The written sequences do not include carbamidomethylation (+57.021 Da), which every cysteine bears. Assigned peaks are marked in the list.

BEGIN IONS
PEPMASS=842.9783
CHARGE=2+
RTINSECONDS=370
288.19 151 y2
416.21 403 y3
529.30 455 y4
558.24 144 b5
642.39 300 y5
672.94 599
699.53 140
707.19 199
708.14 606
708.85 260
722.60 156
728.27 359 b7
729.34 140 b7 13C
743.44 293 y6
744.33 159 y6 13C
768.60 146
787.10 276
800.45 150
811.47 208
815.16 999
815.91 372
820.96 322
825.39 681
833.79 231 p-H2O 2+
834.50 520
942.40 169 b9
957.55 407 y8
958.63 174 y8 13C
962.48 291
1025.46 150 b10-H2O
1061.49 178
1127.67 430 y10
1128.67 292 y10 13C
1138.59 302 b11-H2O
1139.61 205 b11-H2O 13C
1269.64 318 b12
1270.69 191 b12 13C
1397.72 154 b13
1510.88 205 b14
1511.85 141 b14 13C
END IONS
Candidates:
1. DEEAIGILTTILQLR	0.99
Precursor error: +0.8 ppm | Bond coverage: 8 of 14 | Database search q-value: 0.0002 | Measured neutral mass: 1683.942 Da

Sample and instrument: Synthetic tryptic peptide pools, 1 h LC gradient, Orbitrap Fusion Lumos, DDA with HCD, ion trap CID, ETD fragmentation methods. Sample conditions: run type: standard; material: synthetic tryptic peptide pool. Peptide fragmentation: CID. MS2 resolution: low (0.5 m/z tolerance). Material: synthetic peptides.